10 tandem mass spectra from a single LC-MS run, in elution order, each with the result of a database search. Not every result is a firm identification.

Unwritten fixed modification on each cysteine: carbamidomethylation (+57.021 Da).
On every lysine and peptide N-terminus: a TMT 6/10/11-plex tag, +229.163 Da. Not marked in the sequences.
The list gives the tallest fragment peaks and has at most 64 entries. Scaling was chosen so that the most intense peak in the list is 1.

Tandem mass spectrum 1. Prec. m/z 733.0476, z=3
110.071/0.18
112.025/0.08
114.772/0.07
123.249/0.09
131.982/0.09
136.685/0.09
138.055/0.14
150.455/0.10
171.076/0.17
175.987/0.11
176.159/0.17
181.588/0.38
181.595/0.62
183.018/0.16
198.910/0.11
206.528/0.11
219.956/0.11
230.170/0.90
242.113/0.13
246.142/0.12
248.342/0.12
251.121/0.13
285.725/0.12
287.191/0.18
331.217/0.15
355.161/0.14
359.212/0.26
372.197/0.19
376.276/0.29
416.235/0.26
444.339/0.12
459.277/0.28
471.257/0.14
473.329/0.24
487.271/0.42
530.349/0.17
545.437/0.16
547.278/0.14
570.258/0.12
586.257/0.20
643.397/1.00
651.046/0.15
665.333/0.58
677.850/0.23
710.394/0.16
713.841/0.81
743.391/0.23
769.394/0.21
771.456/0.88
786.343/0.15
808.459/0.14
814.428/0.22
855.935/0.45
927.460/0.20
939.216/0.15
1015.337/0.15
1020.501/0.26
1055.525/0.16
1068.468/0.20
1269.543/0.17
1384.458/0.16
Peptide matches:
* EGAPGAEGSP[+15.9949]GRDGAP[+15.9949]GPK | 0.45
* EGAP[+15.9949]GAEGSPGRDGAP[+15.9949]GPK | 0.25
* something unlisted | 0.30
Annotation, assuming the first:
m/z 230.170: cleaved tag
m/z 242.113: GAP[+15.9949] internal
m/z 331.217: a1
m/z 355.161: PGAE internal
m/z 359.212: b1
m/z 376.276: y1
m/z 416.235: b2
m/z 459.277: a3
m/z 473.329: y2
m/z 487.271: b3
m/z 530.349: y3
m/z 570.258: P[+15.9949]GRDGA internal
m/z 643.397: y4
m/z 713.841: b13++
m/z 771.456: y6
m/z 855.935: y16++

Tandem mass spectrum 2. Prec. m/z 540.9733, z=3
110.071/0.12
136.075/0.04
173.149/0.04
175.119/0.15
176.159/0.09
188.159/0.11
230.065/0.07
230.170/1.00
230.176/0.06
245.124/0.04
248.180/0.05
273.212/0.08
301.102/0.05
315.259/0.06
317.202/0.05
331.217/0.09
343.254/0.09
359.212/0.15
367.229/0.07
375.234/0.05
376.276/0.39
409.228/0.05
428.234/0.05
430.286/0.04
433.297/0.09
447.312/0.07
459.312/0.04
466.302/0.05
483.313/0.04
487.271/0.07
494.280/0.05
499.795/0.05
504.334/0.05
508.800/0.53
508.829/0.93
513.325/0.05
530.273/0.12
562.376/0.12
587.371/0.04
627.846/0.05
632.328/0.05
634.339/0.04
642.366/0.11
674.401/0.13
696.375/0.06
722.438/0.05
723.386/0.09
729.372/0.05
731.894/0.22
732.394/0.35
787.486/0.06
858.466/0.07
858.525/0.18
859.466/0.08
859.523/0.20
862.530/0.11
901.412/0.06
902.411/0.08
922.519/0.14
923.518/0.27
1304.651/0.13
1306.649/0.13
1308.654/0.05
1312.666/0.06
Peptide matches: unidentified

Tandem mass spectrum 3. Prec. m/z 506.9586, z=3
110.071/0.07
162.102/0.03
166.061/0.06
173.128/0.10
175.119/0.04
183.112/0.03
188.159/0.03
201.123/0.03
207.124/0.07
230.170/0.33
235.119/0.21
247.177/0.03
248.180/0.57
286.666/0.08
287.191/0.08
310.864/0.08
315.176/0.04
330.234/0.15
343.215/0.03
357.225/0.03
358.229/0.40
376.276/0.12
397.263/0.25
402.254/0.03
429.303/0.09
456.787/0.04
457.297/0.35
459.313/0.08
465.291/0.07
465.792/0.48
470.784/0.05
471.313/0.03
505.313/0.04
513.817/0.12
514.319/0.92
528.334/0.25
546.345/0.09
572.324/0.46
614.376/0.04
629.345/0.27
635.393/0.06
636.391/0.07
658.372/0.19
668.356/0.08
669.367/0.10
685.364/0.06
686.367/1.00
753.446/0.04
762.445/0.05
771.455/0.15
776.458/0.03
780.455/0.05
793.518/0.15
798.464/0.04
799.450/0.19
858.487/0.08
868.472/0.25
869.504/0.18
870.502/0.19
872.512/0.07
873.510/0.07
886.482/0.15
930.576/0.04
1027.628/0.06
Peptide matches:
* GALGPAGPPGGP[+15.9949]GLR | 0.60
* GALGPAGPP[+15.9949]GGPGLR | 0.05
* something unlisted | 0.35
Annotation, assuming the first:
m/z 175.119: y1
m/z 230.170: cleaved tag
m/z 287.191: b1
m/z 330.234: a2
m/z 358.229: b2
m/z 471.313: b3
m/z 528.334: b4
m/z 669.367: y7
m/z 753.446: b7

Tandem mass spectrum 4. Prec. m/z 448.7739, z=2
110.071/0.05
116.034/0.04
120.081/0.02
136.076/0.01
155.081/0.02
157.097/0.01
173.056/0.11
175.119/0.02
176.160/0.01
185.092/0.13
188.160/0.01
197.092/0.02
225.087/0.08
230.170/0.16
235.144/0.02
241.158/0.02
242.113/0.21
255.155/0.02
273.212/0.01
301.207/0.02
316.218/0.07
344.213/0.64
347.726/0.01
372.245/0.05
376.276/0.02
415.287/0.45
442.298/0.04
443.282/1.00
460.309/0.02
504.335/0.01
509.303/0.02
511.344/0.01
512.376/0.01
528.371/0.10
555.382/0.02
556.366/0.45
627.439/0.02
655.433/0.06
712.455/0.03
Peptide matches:
* NVIVGPS[-18.0106] | 0.85
* something unlisted | 0.15
Share of listed intensity explained: 83%
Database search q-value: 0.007
Annotation:
m/z 155.081: GP internal
m/z 157.097: VG internal
m/z 185.092: y2
m/z 230.170: cleaved tag
m/z 242.113: y3
m/z 316.218: a1
m/z 344.213: b1
m/z 415.287: a2
m/z 443.282: b2
m/z 528.371: a3
m/z 556.366: b3
m/z 627.439: a4
m/z 655.433: b4
m/z 712.455: b5

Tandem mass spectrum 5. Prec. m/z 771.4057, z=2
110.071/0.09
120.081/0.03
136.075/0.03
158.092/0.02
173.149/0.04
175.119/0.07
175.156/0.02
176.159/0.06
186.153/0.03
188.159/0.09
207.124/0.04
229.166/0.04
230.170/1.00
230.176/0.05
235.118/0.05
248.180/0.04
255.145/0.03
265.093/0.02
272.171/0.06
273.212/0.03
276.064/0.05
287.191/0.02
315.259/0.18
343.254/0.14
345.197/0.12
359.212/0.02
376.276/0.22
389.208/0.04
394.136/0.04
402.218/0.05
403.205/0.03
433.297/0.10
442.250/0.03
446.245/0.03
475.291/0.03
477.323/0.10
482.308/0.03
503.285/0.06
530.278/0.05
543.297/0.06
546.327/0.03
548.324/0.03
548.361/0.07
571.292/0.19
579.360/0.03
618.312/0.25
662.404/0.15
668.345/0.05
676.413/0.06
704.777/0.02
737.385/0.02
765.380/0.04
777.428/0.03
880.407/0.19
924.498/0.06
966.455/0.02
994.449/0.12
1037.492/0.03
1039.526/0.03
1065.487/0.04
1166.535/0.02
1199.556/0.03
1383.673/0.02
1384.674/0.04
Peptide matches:
* ICDFDNATK | 0.99
Share of listed intensity explained: 59%
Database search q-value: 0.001
Annotation:
m/z 120.081: imm(F)
m/z 230.170: cleaved tag
m/z 315.259: a1
m/z 343.254: b1
m/z 376.276: y1
m/z 475.291: a2
m/z 477.323: y2
m/z 503.285: b2
m/z 548.361: y3
m/z 618.312: b3
m/z 662.404: y4
m/z 737.385: a4
m/z 765.380: b4
m/z 777.428: y5
m/z 880.407: b5
m/z 924.498: y6
m/z 966.455: a6
m/z 994.449: b6
m/z 1037.492: a7
m/z 1039.526: y7
m/z 1065.487: b7
m/z 1166.535: b8
m/z 1199.556: y8

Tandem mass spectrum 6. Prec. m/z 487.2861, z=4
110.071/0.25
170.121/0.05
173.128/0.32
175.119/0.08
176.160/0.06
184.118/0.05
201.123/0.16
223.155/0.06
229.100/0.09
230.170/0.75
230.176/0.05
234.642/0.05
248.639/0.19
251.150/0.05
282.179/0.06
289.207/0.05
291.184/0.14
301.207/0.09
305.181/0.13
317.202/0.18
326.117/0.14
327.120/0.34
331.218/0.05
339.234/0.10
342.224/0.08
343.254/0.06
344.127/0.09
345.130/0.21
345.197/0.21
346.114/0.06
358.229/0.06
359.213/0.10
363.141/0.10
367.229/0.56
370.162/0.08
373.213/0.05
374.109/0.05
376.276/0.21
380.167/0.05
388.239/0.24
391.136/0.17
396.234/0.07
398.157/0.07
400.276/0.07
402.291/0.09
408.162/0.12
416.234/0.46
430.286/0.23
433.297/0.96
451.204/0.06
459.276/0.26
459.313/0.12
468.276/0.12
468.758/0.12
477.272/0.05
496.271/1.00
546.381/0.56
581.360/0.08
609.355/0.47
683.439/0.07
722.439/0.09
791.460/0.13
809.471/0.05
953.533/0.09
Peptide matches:
* HELLSLAS[-18.0106]SNHLGK | 0.45
* HELLSLASS[-18.0106]NHLGK | 0.45
* something unlisted | 0.10
Annotation, assuming the first:
m/z 110.071: imm(H)
m/z 173.128: LS-CO internal
m/z 184.118: b1++
m/z 201.123: LS internal
m/z 223.155: HL-CO internal
m/z 230.170: cleaved tag
m/z 248.639: b2++
m/z 251.150: HL internal
m/z 305.181: b3++
m/z 339.234: a1
m/z 342.224: y4++
m/z 367.229: b1
m/z 376.276: y1
m/z 396.234: b5-H2O++
m/z 408.162: S[-18.0106]SNH internal
m/z 433.297: y2
m/z 468.276: a2
m/z 468.758: y7-NH3++
m/z 477.272: y7++
m/z 496.271: b2
m/z 546.381: y3
m/z 581.360: a3
m/z 609.355: b3
m/z 683.439: y4
m/z 722.439: b4
m/z 791.460: b5-H2O
m/z 809.471: b5
m/z 953.533: y7

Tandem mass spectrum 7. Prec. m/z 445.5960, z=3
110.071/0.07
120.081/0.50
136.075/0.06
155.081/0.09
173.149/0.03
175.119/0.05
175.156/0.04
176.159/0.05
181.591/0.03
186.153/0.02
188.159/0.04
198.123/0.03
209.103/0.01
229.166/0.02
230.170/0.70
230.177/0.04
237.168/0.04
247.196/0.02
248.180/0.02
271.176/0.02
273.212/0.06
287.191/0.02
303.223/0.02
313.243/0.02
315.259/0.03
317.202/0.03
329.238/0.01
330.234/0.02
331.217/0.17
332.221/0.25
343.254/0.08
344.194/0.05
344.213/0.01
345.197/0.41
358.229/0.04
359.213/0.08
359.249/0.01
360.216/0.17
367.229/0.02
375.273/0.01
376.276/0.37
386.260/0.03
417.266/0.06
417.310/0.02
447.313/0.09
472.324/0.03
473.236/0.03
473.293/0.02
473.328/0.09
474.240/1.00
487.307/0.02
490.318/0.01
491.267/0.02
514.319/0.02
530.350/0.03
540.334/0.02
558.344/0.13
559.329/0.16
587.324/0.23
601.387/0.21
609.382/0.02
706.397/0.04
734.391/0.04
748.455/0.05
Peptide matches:
* DEIFAT[-18.0106]AK | 0.90
Share of listed intensity explained: 64%
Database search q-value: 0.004
Annotation:
m/z 120.081: imm(F)
m/z 155.081: AT[-18.0106] internal
m/z 230.170: cleaved tag
m/z 317.202: a1
m/z 345.197: b1
m/z 359.249: y1-NH3
m/z 376.276: y1
m/z 447.313: y2
m/z 474.240: b2
m/z 530.350: y3
m/z 559.329: a3
m/z 587.324: b3
m/z 601.387: y4
m/z 706.397: a4
m/z 734.391: b4
m/z 748.455: y5

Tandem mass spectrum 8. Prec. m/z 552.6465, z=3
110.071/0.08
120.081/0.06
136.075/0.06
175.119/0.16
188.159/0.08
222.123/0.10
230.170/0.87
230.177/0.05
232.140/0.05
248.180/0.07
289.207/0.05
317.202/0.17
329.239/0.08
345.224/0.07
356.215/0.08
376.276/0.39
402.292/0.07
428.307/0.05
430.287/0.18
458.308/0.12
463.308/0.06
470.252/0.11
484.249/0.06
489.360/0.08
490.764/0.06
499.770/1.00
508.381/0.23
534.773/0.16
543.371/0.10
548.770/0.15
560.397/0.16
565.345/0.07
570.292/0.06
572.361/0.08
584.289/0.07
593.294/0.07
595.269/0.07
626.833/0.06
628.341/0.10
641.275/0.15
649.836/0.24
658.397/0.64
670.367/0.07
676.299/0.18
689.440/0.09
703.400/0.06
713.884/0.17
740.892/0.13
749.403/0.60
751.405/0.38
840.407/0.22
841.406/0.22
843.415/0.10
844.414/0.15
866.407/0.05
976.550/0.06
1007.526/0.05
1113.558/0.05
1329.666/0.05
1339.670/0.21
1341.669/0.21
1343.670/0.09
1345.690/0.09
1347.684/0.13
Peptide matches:
* SLLDASEEAIK with a sodium ion in place of a proton (+21.982 Da) (unlocalised) | 0.90
Annotation:
m/z 230.170: cleaved tag
m/z 289.207: a1
m/z 317.202: b1
m/z 345.224: y4++
m/z 376.276: y1
m/z 402.292: a2
m/z 430.287: b2
m/z 489.360: y2
m/z 490.764: y7-H2O++
m/z 499.770: y7++
m/z 543.371: b3
m/z 548.770: y8-NH3++
m/z 560.397: y3
m/z 658.397: b4
m/z 670.367: y10++
m/z 689.440: y4
m/z 1113.558: y8

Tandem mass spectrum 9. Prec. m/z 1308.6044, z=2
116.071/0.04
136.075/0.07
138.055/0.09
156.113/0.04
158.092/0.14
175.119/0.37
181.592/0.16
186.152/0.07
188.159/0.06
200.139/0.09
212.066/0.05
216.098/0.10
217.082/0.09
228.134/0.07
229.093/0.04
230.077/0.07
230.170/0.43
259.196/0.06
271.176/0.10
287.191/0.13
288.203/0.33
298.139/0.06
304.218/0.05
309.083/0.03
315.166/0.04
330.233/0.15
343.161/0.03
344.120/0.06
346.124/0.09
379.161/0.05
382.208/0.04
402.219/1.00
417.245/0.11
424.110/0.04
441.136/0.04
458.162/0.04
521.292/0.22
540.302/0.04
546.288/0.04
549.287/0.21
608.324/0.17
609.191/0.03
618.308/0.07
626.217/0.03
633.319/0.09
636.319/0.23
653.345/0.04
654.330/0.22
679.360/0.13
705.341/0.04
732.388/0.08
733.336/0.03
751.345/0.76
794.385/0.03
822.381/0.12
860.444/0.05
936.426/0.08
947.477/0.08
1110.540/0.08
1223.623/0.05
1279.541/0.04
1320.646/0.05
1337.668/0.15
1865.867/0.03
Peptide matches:
* GDFSN[+0.9840]ANNNDNIYSQVSEELR | 0.99
Share of listed intensity explained: 81%
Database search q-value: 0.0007
Annotation:
m/z 136.075: imm(Y)
m/z 158.092: y1-NH3
m/z 175.119: y1
m/z 200.139: NI-CO internal
m/z 216.098: SQ internal
m/z 217.082: SE internal
m/z 228.134: NI internal
m/z 229.093: NN internal
m/z 230.077: ND internal
m/z 230.170: cleaved tag
m/z 259.196: a1
m/z 271.176: y2-NH3
m/z 287.191: b1
m/z 288.203: y2
m/z 315.166: SQV internal
m/z 343.161: DNI internal
m/z 344.120: NND internal
m/z 346.124: SEE internal
m/z 379.161: YSQ internal
m/z 402.219: b2
m/z 417.245: y3
m/z 458.162: NNND internal
m/z 521.292: a3
m/z 546.288: y4
m/z 549.287: b3
m/z 608.324: a4
m/z 618.308: b4-H2O
m/z 633.319: y5
m/z 636.319: b4
m/z 732.388: y6
m/z 733.336: b5-H2O
m/z 751.345: b5
m/z 794.385: a6
m/z 822.381: b6
m/z 860.444: y7
m/z 936.426: b7
m/z 947.477: y8
m/z 1110.540: y9
m/z 1223.623: y10
m/z 1279.541: b10
m/z 1320.646: y11-NH3
m/z 1337.668: y11
m/z 1865.867: y16

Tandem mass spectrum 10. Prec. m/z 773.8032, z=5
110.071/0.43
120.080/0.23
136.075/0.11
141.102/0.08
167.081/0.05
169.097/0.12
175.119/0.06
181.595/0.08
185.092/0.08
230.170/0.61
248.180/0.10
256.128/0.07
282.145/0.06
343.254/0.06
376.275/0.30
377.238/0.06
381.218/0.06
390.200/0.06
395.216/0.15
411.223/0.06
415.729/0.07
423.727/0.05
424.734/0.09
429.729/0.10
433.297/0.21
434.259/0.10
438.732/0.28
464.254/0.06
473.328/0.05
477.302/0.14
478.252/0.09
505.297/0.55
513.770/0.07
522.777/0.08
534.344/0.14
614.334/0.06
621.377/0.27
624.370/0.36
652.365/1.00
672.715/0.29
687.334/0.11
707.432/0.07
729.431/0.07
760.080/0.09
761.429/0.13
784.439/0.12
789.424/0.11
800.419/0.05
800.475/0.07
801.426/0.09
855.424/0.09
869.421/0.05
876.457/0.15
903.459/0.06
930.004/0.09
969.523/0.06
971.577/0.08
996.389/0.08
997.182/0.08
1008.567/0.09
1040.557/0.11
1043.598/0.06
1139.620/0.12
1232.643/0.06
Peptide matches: none found

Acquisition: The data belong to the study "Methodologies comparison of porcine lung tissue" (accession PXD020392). The sample derives from Sus scrofa domesticus. The sample: material: lung tissue; tmt mix: control and hydrogen sulfide inhalation lung samples; fraction: fraction 4. The digesting enzyme was trypsin. Instrument: Orbitrap Fusion Lumos; fragmentation: HCD.